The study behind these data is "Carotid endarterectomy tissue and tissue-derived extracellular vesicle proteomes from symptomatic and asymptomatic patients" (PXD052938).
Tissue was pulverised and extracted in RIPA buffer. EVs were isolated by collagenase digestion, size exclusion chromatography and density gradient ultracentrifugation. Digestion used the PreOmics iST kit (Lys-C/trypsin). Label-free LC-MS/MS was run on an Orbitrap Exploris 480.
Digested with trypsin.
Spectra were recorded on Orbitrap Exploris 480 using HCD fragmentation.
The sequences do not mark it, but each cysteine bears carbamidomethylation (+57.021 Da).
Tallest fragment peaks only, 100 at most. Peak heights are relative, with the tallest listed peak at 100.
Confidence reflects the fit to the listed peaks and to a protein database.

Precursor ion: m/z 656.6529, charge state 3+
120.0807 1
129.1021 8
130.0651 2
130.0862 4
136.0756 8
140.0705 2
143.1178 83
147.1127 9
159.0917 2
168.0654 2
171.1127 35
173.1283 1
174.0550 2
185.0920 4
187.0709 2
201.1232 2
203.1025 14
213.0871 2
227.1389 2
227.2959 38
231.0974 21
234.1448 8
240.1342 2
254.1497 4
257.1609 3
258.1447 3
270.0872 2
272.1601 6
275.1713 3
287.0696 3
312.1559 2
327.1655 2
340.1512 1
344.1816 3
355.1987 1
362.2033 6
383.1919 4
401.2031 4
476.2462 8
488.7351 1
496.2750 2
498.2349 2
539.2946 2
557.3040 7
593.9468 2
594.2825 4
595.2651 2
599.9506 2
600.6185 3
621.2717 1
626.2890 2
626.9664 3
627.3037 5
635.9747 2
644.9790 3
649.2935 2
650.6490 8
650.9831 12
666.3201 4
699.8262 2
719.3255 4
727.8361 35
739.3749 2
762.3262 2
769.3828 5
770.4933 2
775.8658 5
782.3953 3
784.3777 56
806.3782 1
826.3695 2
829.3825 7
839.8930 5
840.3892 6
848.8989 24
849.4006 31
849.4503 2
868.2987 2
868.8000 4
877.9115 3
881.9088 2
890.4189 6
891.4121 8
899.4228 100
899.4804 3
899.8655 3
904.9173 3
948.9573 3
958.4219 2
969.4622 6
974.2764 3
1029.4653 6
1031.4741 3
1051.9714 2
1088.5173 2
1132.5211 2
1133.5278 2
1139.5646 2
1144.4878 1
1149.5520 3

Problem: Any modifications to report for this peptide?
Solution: Modified: yes (oxidation to kynurenine on W13).

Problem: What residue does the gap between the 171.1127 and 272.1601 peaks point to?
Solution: The residue matching the gap of 101.0474 is threonine (T), residue mass 101.0477.

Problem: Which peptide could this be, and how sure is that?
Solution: {"AVTELGRPDAEYW(kyn)NSQK": "90%"}

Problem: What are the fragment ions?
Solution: {"129.1021": "y1-18", "130.0862": "y1-17", "136.0756": "imm(Y)", "143.1178": "a2", "147.1127": "y1", "159.0917": "imm(W)", "171.1127": "b2", "173.1283": "int(VT-28)", "185.0920": "int(PD-28)", "187.0709": "int(DA)", "201.1232": "int(VT)", "203.1025": "int(TE-28)", "213.0871": "int(PD)", "231.0974": "int(TE)", "254.1497": "b3-18", "257.1609": "y2-18", "258.1447": "y2-17", "272.1601": "b3", "275.1713": "y2", "344.1816": "int(TEL)", "355.1987": "b7-18^2+", "362.2033": "y3", "383.1919": "b4-18", "401.2031": "b4", "476.2462": "y4", "496.2750": "b5-18", "599.9506": "y15^3+", "621.2717": "y10^2+", "649.2935": "y5-17", "650.6490": "prec-18^3+", "650.9831": "prec-17^3+", "666.3201": "y5", "719.3255": "y12-17^2+", "727.8361": "y12^2+", "775.8658": "y13-17^2+", "784.3777": "y13^2+", "829.3825": "y6", "839.8930": "y14-18^2+", "840.3892": "y14-17^2+", "848.8989": "y14^2+", "849.4006": "y14^2+ isotope", "890.4189": "y15-18^2+", "899.4228": "y15^2+", "948.9573": "y16^2+", "958.4219": "y7", "1029.4653": "y8", "1139.5646": "b11", "1144.4878": "y9"}